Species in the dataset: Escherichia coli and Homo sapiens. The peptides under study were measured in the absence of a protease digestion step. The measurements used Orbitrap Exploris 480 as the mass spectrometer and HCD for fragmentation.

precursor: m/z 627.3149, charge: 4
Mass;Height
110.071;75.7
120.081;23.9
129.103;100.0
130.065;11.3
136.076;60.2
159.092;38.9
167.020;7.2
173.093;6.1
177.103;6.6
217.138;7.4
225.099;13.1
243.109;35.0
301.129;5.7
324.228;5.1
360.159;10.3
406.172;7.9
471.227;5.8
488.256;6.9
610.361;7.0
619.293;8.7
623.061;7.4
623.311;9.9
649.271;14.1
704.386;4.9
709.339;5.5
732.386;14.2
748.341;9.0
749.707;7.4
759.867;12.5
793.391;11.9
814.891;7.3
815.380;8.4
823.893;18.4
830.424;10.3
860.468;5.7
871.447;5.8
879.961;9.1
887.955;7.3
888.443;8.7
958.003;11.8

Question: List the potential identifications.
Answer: KMLDMLKQTGRPEMVVGWYHS, probability 99%

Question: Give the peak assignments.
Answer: 110.07 -> imm(H) | 136.08 -> imm(Y) | 159.09 -> imm(W) | 225.10 -> y2-H2O | 243.11 -> y2 | 301.13 -> int(YH) | 360.16 -> int(MLD) | 406.17 -> y3 | 471.23 -> b4-NH3 | 488.26 -> b4 | 619.29 -> b5 | 623.06 -> prec-NH3^4 | 623.31 -> prec-NH3^4 M+1 | 649.27 -> y5 | 704.39 -> a6 | 709.34 -> y12^2 | 732.39 -> b6 | 748.34 -> y6 | 749.71 -> y19^3 | 759.87 -> y13^2 | 793.39 -> y20^3 | 814.89 -> y14-H2O^2 | 815.38 -> y14-NH3^2 | 823.89 -> y14^2 | 830.42 -> b14^2 | 860.47 -> b7 | 871.45 -> b15-NH3^2 | 879.96 -> b15^2 | 887.96 -> y15^2 | 958.00 -> b17^2